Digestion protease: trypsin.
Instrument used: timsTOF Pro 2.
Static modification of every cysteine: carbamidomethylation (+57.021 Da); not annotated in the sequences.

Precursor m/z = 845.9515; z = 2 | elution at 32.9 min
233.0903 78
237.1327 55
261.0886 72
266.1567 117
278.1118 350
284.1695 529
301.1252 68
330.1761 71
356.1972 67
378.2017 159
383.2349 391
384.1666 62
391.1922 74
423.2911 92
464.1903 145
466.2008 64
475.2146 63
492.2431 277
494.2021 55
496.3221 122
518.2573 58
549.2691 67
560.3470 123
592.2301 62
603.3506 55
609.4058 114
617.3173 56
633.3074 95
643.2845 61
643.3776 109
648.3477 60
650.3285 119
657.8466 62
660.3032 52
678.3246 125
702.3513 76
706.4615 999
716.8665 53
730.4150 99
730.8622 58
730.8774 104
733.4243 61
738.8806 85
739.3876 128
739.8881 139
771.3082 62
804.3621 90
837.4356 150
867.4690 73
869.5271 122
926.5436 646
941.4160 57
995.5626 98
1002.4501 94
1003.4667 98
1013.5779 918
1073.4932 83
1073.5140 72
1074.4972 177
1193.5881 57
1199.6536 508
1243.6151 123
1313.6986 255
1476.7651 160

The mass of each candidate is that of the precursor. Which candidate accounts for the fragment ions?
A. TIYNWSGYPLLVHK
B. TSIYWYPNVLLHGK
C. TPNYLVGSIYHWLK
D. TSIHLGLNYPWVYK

Which one? A, TIYNWSGYPLLVHK.

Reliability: 99%
Peak identities: 237.1327 is int(VH), 278.1118 is int(YN), 284.1695 is y2, 378.2017 is b3, 383.2349 is y3, 464.1903 is int(YNW), 475.2146 is b4-NH3, 492.2431 is b4, 494.2021 is int(WSGY), 496.3221 is y4, 609.4058 is y5, 648.3477 is y11-H2O 2+, 650.3285 is a5, 660.3032 is b5-H2O, 678.3246 is b5, 706.4615 is y6, 738.8806 is y12 2+, 739.3876 is y12 2+ 13C, 739.8881 is y12 2+ 13C2, 804.3621 is b7-H2O, 837.4356 is prec-NH3 2+, 869.5271 is y7, 926.5436 is y8, 995.5626 is y9-H2O, 1013.5779 is y9, 1199.6536 is y10, 1313.6986 is y11, 1476.7651 is y12